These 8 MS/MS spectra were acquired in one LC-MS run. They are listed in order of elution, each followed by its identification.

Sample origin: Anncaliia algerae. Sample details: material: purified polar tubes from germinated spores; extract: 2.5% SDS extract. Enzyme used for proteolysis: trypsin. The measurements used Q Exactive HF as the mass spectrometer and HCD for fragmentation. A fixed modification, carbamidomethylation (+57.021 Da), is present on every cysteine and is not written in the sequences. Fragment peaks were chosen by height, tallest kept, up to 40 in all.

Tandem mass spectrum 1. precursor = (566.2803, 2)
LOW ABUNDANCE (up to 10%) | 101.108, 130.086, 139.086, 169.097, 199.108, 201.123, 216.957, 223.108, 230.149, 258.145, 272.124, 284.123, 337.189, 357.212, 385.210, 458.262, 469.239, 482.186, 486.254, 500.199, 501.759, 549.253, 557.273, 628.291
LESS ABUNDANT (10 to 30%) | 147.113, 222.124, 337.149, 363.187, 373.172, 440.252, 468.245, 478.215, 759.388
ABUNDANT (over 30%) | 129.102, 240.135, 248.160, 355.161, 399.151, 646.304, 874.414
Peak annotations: 147.113 is y1 | 248.160 is y2 | 363.187 is y3 | 478.215 is y4 | 549.253 is y5 | 646.304 is y6 | 759.388 is y7 | 874.414 is y8 | 501.759 is y9²⁺ | 258.145 is b2 | 373.172 is b3 | 486.254 is b4 | 129.102 is y1-H2O | 130.086 is y1-NH3 | 628.291 is y6-H2O | 240.135 is b2-H2O | 355.161 is b3-H2O | 468.245 is b4-H2O | 230.149 is a2 | 458.262 is a4 | 557.273 is precursor-H2O²⁺ | 169.097 is internal PA | 284.123 is internal PAD | 357.212 is internal KDL | 399.151 is internal PADD | 500.199 is internal PADDT | 101.108 is K immonium
Putative peptide: EKDLPADDTK (almost certain, 99%)
PTMs: none; Precursor error: +0.5 ppm; Bonds covered: 9 of 9; Observed mass: 1130.546 Da; Order not fixed by the main ion series: none

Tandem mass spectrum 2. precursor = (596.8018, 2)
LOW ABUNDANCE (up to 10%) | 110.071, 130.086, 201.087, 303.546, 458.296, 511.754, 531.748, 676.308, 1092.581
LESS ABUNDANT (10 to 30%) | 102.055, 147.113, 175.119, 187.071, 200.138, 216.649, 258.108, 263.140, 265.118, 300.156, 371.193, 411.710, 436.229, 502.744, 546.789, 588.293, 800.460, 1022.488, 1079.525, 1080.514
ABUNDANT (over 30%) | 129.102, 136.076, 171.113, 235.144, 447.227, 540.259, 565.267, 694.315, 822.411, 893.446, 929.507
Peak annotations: 175.119 is y1 | 436.229 is y3 | 565.267 is y4 | 694.315 is y5 | 822.411 is y6 | 411.710 is y6²⁺ | 893.446 is y7 | 447.227 is y7²⁺ | 1022.488 is y8 | 511.754 is y8²⁺ | 540.259 is y9²⁺ | 171.113 is b2 | 300.156 is b3 | 371.193 is b4 | 676.308 is y5-H2O | 502.744 is y8-H2O²⁺ | 531.748 is y9-NH3²⁺ | 588.293 is precursor-NH3²⁺ | 187.071 is internal GE | 200.138 is internal AK | 201.087 is internal EA | 258.108 is internal GEA | 102.055 is E immonium
Putative peptide: IGEAKEEFNR (almost certain, 99%)
PTMs: none; Precursor error: +0.5 ppm; Bonds covered: 8 of 9; Observed mass: 1191.589 Da; Order not fixed by the main ion series: F8-N9

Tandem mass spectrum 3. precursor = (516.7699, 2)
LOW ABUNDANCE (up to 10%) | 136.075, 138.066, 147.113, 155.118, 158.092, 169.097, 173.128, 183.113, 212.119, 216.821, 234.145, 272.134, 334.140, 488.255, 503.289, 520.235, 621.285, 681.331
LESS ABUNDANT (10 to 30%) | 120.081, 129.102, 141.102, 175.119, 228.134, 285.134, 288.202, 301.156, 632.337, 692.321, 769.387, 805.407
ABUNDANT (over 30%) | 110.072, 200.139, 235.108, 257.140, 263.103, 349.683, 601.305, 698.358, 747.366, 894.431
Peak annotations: 147.113 is y1 | 234.145 is y2 | 520.235 is y6 | 621.285 is y7 | 692.321 is y8 | 805.407 is y9 | 228.134 is b2 | 129.102 is y1-H2O | 200.139 is a2
Putative peptide: NIIATGGGDSK (highly likely, 90%)
PTMs: none; Precursor error: +0.5 ppm; Bonds covered: 6 of 10; Observed mass: 1031.525 Da; Order not fixed by the main ion series: N1-I2, G6-D9

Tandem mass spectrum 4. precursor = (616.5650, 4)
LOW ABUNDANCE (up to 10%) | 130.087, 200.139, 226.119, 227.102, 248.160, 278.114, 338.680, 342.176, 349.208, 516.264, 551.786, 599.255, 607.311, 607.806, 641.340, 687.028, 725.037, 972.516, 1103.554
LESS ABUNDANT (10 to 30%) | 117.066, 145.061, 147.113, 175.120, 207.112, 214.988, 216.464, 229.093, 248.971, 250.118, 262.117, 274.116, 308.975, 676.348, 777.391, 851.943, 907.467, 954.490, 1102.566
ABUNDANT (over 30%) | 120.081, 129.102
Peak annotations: 147.113 is y1 | 248.160 is y2 | 349.208 is y3 | 676.348 is y6 | 338.680 is y6²⁺ | 777.391 is y7 | 1102.566 is y10 | 551.786 is y10²⁺ | 851.943 is y15²⁺ | 972.516 is y17²⁺ | 145.061 is b2 | 129.102 is y1-H2O | 130.087 is y1-NH3 | 607.311 is y11-NH3²⁺ | 907.467 is y16-NH3²⁺ | 274.116 is b3-H2O | 117.066 is a2 | 227.102 is internal PE | 229.093 is internal NN | 262.117 is internal FN | 342.176 is internal NNL | 120.081 is F immonium
Putative peptide: GSFNNLQTENKKPEVTPTETTK (highly likely, 90%)
PTMs: none; Precursor error: +0.8 ppm; Bonds covered: 9 of 21; Observed mass: 2462.231 Da; Order not fixed by the main ion series: G1-S2, F3-N5, L6-Q7, T8-K12, P13-V15, P17-E19

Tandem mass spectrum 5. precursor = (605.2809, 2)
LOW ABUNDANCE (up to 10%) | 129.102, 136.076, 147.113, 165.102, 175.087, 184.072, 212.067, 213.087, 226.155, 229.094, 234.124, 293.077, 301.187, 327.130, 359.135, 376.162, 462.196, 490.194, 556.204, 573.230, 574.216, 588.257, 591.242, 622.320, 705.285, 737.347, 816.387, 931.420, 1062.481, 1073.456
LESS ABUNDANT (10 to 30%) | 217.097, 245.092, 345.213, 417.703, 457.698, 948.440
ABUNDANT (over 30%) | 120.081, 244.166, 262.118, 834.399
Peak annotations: 147.113 is y1 | 244.166 is y2 | 345.213 is y3 | 622.320 is y5 | 737.347 is y6 | 834.399 is y7 | 417.703 is y7²⁺ | 948.440 is y8 | 1062.481 is y9 | 262.118 is b2 | 376.162 is b3 | 129.102 is y1-H2O | 226.155 is y2-H2O | 816.387 is y7-H2O | 931.420 is y8-NH3 | 245.092 is b2-NH3 | 359.135 is b3-NH3 | 234.124 is a2 | 213.087 is internal PD | 229.094 is internal NN | 327.130 is internal NPD | 490.194 is internal PDNY | 591.242 is internal PDNYT | 120.081 is F immonium | 136.076 is Y immonium
Putative peptide: FNNPDNYTPK (almost certain, 99%)
PTMs: none; Precursor error: +0.9 ppm; Bonds covered: 8 of 9; Observed mass: 1208.547 Da; Order not fixed by the main ion series: N6-Y7

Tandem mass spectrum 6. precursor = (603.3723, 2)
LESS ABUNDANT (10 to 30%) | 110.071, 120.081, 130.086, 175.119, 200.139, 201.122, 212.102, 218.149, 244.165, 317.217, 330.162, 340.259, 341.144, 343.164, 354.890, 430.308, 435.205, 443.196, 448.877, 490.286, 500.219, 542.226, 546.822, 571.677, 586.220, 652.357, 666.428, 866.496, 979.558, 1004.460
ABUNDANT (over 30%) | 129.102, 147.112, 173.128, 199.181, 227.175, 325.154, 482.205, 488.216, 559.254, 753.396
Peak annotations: 147.112 is y1 | 244.165 is y2 | 652.357 is y5 | 753.396 is y6 | 979.558 is y8 | 490.286 is y8²⁺ | 546.822 is y9²⁺ | 227.175 is b2 | 340.259 is b3 | 129.102 is y1-H2O | 130.086 is y1-NH3 | 199.181 is a2 | 110.071 is H immonium
Putative peptide: ILLLTHDRPK (almost certain, 99%)
PTMs: none; Precursor error: +0.7 ppm; Bonds covered: 7 of 9; Observed mass: 1204.730 Da; Order not fixed by the main ion series: H6-R8

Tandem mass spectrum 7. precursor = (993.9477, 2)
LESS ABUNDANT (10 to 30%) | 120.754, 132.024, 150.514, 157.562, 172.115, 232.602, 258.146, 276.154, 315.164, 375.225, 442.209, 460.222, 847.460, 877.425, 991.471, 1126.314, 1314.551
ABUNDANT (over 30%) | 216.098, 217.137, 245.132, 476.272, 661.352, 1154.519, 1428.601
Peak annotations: 276.154 is y2 | 375.225 is y3 | 476.272 is y4 | 661.352 is y6 | 877.425 is y8 | 991.471 is y9 | 1154.519 is y10 | 1314.551 is y11 | 1428.601 is y12 | 245.132 is b2 | 460.222 is b4 | 258.146 is y2-H2O | 442.209 is b4-H2O | 217.137 is a2 | 216.098 is internal SQ | 315.164 is internal SQV
Putative peptide: MISQVNCYNTDGQTVEK (almost certain, 99%)
PTMs: only the fixed ones; Precursor error: -0.7 ppm; Bonds covered: 11 of 16; Observed mass: 1985.881 Da; Order not fixed by the main ion series: M1-I2, S3-Q4, T10-D11, G12-Q13, E16-K17

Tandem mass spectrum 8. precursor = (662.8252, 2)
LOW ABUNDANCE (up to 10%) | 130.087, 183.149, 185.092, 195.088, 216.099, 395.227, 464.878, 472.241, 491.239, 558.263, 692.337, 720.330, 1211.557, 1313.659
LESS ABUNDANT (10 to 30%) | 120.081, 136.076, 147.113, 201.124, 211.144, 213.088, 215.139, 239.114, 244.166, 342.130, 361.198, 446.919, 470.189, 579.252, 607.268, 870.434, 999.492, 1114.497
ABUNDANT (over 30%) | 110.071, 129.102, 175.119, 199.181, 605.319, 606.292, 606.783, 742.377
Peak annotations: 175.119 is y1 | 361.198 is y2 | 605.319 is y4 | 742.377 is y5 | 870.434 is y6 | 1114.497 is y8 | 1211.557 is y9 | 211.144 is b2 | 720.330 is b6 | 491.239 is y3-NH3 | 183.149 is a2 | 692.337 is a6 | 185.092 is internal PD-CO | 213.088 is internal PD | 342.130 is internal PDE | 470.189 is internal PDEQ | 110.071 is H immonium | 120.081 is F immonium
Putative peptide: LPDEQHPFWR (almost certain, 99%)
PTMs: none; Precursor error: -0.1 ppm; Bonds covered: 7 of 9; Observed mass: 1323.636 Da; Order not fixed by the main ion series: D3-E4, P7-F8